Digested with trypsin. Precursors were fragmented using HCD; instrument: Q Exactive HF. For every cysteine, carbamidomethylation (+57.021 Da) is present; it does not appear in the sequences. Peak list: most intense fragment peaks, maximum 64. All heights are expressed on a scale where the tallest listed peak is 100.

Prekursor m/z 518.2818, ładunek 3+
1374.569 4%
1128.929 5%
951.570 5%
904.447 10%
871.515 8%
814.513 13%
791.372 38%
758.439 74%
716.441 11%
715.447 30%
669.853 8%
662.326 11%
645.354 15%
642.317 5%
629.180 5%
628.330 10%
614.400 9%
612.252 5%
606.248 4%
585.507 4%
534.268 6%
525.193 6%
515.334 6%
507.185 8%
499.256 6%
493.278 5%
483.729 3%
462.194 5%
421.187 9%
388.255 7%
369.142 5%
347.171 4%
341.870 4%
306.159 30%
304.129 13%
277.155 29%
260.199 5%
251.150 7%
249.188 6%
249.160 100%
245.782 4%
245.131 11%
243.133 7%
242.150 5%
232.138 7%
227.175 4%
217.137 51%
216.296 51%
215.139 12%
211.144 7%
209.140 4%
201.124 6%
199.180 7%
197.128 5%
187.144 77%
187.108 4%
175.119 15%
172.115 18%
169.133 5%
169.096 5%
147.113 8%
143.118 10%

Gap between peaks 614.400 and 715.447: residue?
A gap of 101.047 fits threonine (T), residue mass 101.048.

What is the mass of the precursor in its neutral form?
From (m/z − 1.00728) × 3 we get 1551.824 Da.

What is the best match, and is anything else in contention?
TLEEEHVTVVQLR
Confidence: near certain

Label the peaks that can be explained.
175.119 = y1 | 187.144 = a2 | 197.128 = b2-H2O | 215.139 = b2 | 515.334 = y4 | 525.193 = int(EEEH) | 614.400 = y5 | 669.853 = y11++ | 715.447 = y6 | 814.513 = y7 | 951.570 = y8
Likely also present: MLEQLDMR/2 at m/z 518.25, with 245.131 = b2 | 306.159 = y2 | 421.187 = y3 | 534.268 = y4 | 662.326 = y5 | 791.372 = y6